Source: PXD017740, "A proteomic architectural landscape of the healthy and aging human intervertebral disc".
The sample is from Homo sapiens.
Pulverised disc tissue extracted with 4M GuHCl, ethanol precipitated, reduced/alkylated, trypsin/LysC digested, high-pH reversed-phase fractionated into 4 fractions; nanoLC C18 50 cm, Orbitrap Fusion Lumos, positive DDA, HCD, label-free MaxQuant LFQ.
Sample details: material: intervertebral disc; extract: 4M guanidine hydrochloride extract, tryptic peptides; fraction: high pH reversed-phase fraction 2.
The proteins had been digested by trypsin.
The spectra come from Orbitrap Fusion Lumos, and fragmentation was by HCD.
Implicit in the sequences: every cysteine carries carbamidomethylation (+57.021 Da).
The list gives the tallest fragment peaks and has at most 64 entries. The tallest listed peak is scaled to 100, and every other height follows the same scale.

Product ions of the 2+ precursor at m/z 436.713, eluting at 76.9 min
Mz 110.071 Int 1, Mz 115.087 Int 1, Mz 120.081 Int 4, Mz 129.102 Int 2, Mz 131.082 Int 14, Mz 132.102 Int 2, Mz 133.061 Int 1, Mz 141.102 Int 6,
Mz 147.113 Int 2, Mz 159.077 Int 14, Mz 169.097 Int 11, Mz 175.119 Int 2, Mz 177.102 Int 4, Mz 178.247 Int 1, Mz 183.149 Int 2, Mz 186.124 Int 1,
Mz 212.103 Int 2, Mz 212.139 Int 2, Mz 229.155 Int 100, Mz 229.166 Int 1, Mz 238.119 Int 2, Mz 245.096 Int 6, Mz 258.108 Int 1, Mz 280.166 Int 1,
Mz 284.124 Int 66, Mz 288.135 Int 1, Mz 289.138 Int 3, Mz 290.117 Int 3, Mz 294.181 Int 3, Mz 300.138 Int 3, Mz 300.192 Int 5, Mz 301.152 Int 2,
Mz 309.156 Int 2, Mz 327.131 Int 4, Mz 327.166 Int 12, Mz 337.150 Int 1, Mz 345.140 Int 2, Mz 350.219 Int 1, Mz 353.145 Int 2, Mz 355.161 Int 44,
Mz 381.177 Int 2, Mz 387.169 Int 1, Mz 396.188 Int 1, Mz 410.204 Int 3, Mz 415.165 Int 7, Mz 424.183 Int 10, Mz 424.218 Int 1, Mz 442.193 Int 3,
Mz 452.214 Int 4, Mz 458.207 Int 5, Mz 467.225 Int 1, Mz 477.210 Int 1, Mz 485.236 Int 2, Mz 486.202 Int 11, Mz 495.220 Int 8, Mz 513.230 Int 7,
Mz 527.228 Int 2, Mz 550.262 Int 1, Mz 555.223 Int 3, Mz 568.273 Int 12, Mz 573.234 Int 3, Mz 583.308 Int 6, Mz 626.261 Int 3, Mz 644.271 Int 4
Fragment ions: 132.102 = y(1) +L | 229.155 = y(2) +P | 300.192 = y(3) +A | 583.308 = y(6) +PAD | 159.077 = b(2) +SA | 290.117 = b(3) +M | 387.169 = b(4) +P | 458.207 = b(5) +A | 573.234 = b(6) +D | 644.271 = b(7) +A | 555.223 = b(6)-H2O | 626.261 = b(7)-H2O | 131.082 = a(2) | 258.108 = internal-ADA | 284.124 = internal-PAD | 300.138 = internal-AMP | 355.161 = internal-PADA | 415.165 = internal-MPAD | 452.214 = internal-PADAP
Candidate peptides:
- SAMPADAPL	firm
Chemical formula: C37H61N9O13S
Theoretical neutral mass: 871.4110 Da
Explained intensity: 66%
Cleavages seen: 7 of 8
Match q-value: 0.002
Taxon: Homo sapiens
Precursor neutral mass: 871.411 Da
Cleavage: one end was not made by the enzyme
Order not fixed by the main ion series: S1-A2